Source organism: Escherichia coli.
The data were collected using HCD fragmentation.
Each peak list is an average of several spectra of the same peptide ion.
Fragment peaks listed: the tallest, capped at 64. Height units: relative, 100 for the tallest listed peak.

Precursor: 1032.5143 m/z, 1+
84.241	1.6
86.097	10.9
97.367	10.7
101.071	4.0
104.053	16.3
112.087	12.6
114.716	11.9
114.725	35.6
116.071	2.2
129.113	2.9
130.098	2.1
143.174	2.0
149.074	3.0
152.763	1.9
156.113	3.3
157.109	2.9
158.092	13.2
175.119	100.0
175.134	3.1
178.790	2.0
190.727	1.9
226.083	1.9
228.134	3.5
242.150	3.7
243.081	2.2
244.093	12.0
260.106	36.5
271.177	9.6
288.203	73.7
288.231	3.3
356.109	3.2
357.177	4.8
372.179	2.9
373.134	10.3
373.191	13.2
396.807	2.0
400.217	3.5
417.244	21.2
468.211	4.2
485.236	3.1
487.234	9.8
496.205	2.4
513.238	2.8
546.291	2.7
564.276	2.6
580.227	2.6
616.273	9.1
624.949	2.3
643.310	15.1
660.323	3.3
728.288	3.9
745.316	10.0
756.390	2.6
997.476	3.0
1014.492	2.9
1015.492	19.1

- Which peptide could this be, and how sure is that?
  - MQLNEELR [0.99]

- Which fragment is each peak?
  y1+ at 175.12, y2+ at 288.20, y3+ at 417.24, y4+ at 546.29, y5+ at 660.32, b2+ at 260.11, b3+ at 373.19, b4+ at 487.23, b5+ at 616.27, b6+ at 745.32, y1-H2O+ at 157.11, y5-NH3+ at 643.31, y6-NH3+ at 756.39, b6-NH3+ at 728.29, parent-H2O+ at 1014.49, parent-NH3+ at 1015.49, internal NE-H2O at 226.08, internal LN at 228.13, internal QL at 242.15, internal NE at 244.09, internal LNE at 357.18, internal EEL at 372.18, internal NEE at 373.13, internal QLNE at 485.24, L/I immonium at 86.10, Q immonium at 101.07, M immonium at 104.05, R-NH3 immonium at 112.09, R immonium at 129.11

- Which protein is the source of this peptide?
  ATP-dependent protease ATPase subunit HslU (hslU, P0A6H5), residues 38 to 45.

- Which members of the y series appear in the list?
  y1, y2, y3, y4 and y5.